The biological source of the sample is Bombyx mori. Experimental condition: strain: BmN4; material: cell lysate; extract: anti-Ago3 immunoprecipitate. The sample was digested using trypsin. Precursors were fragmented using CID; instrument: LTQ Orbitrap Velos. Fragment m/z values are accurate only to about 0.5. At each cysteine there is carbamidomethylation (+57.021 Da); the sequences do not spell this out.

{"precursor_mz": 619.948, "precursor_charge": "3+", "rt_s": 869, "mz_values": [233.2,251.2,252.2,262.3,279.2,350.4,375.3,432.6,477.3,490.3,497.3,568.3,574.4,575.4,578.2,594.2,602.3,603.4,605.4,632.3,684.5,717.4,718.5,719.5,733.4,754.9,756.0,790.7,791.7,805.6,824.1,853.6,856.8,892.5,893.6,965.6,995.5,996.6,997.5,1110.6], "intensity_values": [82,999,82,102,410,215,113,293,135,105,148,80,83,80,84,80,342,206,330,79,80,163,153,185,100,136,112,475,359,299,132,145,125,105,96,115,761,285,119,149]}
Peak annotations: 251.2 a2, 995.5 b8, 790.7 y13(2+), 279.2 b2, 432.6 y7(2+), 996.6 b8 13C, 350.4 b3, 1110.6 b9, 497.3 b4, 754.9 y12(2+), 477.3 y4, 856.8 b14(2+), 733.4 b6, 574.4 y5-H2O
Best match: DYAFVHFDDRDCAVK
Match confidence: 99%
Not ruled out: none in contention
Monoisotopic mass: 1856.8152 Da
Share of listed intensity explained: 53%
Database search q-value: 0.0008
Observed mass: 1856.822 Da